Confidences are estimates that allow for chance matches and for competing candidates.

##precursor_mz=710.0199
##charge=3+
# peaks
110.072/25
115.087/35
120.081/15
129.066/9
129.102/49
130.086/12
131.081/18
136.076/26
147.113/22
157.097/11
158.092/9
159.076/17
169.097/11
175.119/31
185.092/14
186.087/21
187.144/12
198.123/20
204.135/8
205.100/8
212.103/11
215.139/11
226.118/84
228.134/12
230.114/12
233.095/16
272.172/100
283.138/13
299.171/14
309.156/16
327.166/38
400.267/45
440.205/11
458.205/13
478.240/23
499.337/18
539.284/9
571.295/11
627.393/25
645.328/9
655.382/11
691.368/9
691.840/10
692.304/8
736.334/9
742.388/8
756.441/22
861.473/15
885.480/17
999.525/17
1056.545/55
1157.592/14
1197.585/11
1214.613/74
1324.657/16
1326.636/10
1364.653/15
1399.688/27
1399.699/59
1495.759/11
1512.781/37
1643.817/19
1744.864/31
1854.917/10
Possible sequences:
- ASPQTMLGQGTGNEEQVKPR (confidence 99%)
PTMs: none
Calculated monoisotopic mass: 2127.0379 Da
Bond coverage: 16 of 19
Neutral mass: 2127.038 Da
Peptide ends: one end was not made by the enzyme
Order taken from the database: A1-S2, P3-Q4, G8-Q9
Peak assignments: [(272.17, "y2+"), (226.12, "internal PQ"), (1214.61, "y11+"), (1056.55, "y9+"), (400.27, "y3+"), (327.17, "internal PQT"), (1512.78, "y14+"), (1744.86, "y16+"), (175.12, "y1+"), (1399.69, "y13+"), (627.39, "y5+"), (756.44, "y6+"), (186.09, "internal GQ"), (198.12, "internal PQ-CO"), (1643.82, "y15+"), (131.08, "a2+"), (499.34, "y4+"), (999.53, "y8+"), (885.48, "y7+"), (159.08, "b2+"), (309.16, "internal PQT-H2O"), (1324.66, "y12-H2O+"), (233.10, "internal TM"), (1157.59, "y10+"), (299.17, "internal LGQ"), (185.09, "internal SP"), (458.21, "internal PQTM"), (228.13, "a3+"), (230.11, "internal QT"), (212.10, "internal QT-H2O"), (1197.59, "y11-NH3+"), (157.10, "internal SP-CO"), (571.30, "internal PQTML"), (1495.76, "y14-NH3+"), (691.84, "y13-NH3++"), (1854.92, "y17-H2O+"), (158.09, "y1-NH3+"), (205.10, "internal TM-CO")]

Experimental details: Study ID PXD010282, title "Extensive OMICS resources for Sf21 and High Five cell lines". Species listed for the study: Spodoptera frugiperda and Trichoplusia ni. Recorded for this sample: strain: Sf21; material: cells; extract: tryptic peptides, high pH reversed-phase prefractionated; method: MaxQuant Andromeda peak list, HCD FTMS. Digestion: trypsin. These are deconvoluted peaks, so an ion of higher charge, the precursor included, can appear at its 1+ m/z.